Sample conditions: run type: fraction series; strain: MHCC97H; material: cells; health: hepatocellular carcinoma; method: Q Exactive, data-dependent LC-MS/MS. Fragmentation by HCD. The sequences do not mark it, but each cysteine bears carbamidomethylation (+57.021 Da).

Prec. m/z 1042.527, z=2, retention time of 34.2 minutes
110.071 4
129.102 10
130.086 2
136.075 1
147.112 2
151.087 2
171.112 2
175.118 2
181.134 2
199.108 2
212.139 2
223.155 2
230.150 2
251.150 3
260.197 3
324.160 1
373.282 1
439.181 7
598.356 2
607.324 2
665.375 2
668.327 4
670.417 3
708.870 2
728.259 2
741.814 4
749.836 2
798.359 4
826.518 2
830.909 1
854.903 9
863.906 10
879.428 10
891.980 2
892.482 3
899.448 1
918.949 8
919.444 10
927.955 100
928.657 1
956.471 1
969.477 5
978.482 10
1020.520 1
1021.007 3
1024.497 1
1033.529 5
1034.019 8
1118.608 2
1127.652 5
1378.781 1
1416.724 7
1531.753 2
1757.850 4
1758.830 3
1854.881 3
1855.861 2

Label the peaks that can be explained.
147.112 y_1 | 260.197 y_2 | 373.282 y_3 | 670.417 y_6 | 826.518 y_7 | 1127.652 y_10 | 1416.724 y_12 | 708.870 y_12(2+) | 1531.753 y_13 | 830.909 y_14(2+) | 1757.850 y_15 | 879.428 y_15(2+) | 1854.881 y_16 | 927.955 y_16(2+) | 978.482 y_17(2+) | 230.150 b_2 | 668.327 b_6 | 969.477 b_17(2+) | 129.102 y_1-18 | 130.086 y_1-17 | 918.949 y_16-18(2+) | 919.444 y_16-17(2+) | 212.139 b_2-18 | 1033.529 parent-18(2+) | 1034.019 parent-17(2+) | 171.112 internal TP-28 | 199.108 internal TP | 439.181 internal PPED | 728.259 internal PPEDCE

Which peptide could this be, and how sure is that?
KTPPEDCEGPFRPAEILK
Probability correct: 0.99
Other contenders: none in contention

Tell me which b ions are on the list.
b2, b6 and b17.